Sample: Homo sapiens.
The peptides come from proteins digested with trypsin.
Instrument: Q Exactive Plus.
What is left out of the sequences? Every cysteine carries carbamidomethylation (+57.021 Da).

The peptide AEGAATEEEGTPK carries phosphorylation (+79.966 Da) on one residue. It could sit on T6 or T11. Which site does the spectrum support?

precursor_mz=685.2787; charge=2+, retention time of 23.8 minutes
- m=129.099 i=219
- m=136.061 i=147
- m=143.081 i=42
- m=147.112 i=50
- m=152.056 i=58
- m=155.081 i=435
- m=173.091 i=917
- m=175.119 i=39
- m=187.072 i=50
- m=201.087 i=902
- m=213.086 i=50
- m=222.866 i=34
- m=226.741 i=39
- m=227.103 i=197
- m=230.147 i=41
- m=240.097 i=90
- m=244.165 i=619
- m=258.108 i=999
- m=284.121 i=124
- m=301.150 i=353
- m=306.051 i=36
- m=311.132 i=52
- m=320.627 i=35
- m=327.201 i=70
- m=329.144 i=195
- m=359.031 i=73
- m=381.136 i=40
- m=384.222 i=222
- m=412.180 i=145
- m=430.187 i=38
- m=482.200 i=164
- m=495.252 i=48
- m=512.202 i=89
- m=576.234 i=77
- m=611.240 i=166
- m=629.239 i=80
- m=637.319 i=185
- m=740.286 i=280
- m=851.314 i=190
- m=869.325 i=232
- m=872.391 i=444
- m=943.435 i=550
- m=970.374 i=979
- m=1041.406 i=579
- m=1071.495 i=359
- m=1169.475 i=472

Looking at y5 at 611.240, y6 at 740.286 and y7 at 869.325, the match is with T11, not with T6. Site: T11. Peptide: AEGAATEEEGT(+79.97)PK.

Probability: 99%
Fragment ions: 143.081: AA internal | 147.112: y1 | 173.091: a2 | 187.072: EG internal | 201.087: b2 | 240.097: b3-H2O | 244.165: y2 | 258.108: b3 | 301.150: a4 | 311.132: b4-H2O | 327.201: y3-H3PO4 | 329.144: b4 | 384.222: y4-H3PO4 | 482.200: y4 | 512.202: y9-H2O++ | 576.234: y11-H2O++ | 611.240: y5 | 740.286: y6 | 851.314: y7-H2O | 869.325: y7 | 872.391: y8-H3PO4 | 943.435: y9-H3PO4 | 970.374: y8 | 1041.406: y9 | 1071.495: y11-H3PO4 | 1169.475: y11